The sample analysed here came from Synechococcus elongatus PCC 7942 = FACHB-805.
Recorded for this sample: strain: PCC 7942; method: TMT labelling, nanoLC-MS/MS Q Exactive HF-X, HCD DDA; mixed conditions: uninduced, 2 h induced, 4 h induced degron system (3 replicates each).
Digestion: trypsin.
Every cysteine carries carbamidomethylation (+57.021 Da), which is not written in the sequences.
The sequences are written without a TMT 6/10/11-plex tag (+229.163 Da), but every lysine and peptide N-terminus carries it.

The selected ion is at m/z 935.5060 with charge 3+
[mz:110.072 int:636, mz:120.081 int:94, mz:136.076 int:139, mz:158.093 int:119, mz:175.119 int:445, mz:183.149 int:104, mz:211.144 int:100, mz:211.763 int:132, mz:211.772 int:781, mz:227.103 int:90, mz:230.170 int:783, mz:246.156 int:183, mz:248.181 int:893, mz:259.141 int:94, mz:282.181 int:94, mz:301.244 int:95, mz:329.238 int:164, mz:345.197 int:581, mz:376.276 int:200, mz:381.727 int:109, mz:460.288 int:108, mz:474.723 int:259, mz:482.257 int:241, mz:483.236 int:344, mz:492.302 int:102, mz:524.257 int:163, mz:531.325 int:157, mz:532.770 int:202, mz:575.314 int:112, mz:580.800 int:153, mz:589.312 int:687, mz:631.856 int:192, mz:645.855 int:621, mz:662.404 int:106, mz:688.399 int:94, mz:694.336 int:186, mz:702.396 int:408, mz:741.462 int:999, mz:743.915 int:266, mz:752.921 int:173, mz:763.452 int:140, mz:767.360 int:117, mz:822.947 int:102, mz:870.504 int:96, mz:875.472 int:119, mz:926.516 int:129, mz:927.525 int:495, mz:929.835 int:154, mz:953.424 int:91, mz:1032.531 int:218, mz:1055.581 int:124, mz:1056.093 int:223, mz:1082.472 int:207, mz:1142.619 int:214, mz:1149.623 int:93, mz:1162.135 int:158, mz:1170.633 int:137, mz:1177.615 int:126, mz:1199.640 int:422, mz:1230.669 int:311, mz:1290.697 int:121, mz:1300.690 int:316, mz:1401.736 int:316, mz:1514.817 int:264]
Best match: DHPDRDVLILTTGSQGEPLAALTR [99%]
Chemical formula: C118[13C]4H203N34[15N]O40
Precursor mass error: -2.5 ppm
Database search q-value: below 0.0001
Stretches of unproven order: P3-D4, R5-D6, P18-L19, A21-T23
Fragment ions: {"imm H": 110.072, "y1-17": 158.093, "y1": 175.119, "internal PL-28": 183.149, "internal PL": 211.144, "internal EP": 227.103, "cleaved tag": 230.170, "y2-17": 259.141, "internal PLA": 282.181, "b1": 345.197, "y4": 460.288, "b6-17^2+": 474.723, "b2": 482.257, "b6^2+": 483.236, "b7-17^2+": 524.257, "y5": 531.325, "b7^2+": 532.770, "b8-17^2+": 580.800, "b8^2+": 589.312, "b9^2+": 645.855, "b4": 694.336, "b10^2+": 702.396, "y7": 741.462, "b11-18^2+": 743.915, "b11^2+": 752.921, "b13-18^2+": 822.947, "y8": 870.504, "b14^2+": 875.472, "y9": 927.525, "precursor-17^3+": 929.835, "b17^2+": 1032.531, "y10": 1055.581, "y20^2+": 1056.093, "y11": 1142.619, "a8": 1149.623, "y22^2+": 1162.135, "b8": 1177.615, "y12": 1199.640, "y23^2+": 1230.669, "b9": 1290.697, "y13": 1300.690, "y14": 1401.736, "y15": 1514.817}